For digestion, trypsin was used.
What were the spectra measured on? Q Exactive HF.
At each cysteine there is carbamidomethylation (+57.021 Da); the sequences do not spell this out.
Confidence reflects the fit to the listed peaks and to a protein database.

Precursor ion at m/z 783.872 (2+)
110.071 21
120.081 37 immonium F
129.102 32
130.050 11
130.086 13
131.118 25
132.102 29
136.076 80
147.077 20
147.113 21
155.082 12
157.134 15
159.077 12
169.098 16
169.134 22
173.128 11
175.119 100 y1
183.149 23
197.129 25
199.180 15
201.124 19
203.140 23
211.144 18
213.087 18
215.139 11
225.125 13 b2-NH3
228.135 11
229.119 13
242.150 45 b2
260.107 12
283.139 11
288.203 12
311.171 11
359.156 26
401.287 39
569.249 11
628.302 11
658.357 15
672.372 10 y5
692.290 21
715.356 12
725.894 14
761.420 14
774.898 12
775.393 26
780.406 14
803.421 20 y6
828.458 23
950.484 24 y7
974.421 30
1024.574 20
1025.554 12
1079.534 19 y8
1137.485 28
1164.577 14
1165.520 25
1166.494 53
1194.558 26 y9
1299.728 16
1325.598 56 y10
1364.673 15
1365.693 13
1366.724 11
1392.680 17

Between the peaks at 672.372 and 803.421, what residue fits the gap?
The observed gap, 131.049, agrees with the residue mass of methionine (M), 131.040.

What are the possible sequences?
IQMDQ[Deamidated]FMQQLQR 99%